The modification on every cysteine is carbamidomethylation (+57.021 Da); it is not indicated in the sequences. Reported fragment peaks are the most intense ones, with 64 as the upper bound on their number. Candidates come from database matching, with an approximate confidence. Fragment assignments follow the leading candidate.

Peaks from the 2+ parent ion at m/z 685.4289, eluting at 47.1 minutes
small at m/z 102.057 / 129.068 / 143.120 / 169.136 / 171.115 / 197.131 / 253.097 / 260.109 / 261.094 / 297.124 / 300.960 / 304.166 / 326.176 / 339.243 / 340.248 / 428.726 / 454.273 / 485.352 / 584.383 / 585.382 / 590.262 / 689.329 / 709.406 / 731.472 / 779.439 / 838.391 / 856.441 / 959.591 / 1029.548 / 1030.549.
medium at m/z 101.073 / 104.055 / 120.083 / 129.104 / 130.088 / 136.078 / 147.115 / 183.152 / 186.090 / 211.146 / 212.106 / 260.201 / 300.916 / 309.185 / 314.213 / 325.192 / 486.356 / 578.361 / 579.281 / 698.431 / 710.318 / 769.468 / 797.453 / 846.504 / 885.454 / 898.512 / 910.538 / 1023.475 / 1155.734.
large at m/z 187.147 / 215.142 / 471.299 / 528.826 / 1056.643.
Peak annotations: b2 (215.142), y9²⁺ (528.826), y9 (1056.643), a2 (187.147), y10²⁺ (578.361), y1-H2O (129.104), y1 (147.115), b3 (314.213), y2 (260.201), y7 (846.504), internal-PL-CO (183.152), y1-NH3 (130.088), internal-PL (211.146), y6 (731.472), b2-H2O (197.131), internal-PLDK (454.273), y8 (959.591), immonium E (102.057), internal-PLD (326.176)
Hits:
1) TLVPLDKETILK, 0.99
PTMs: none
Calculated monoisotopic mass: 1368.8228 Da
Explained intensity: 57%
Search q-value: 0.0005
Residues whose order the peaks leave open: T1-L2, K7-I10
Likely also present: KSSEFMQGQMEANLPNLK/3 at m/z 684.68, with y4 (471.299), b5 (579.281), y5 (584.383), y6 (698.431), y7 (769.468), b7 (838.391), y8 (898.512), b9 (1023.475), y9 (1029.548)

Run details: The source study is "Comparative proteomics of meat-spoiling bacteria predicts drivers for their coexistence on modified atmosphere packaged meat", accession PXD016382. Conditions of this sample: material: bacterial cells; medium: meat simulation medium; time: exponential growth phase. The protein sample was treated with trypsin for digestion. Run on Q Exactive HF-X, fragmented with HCD.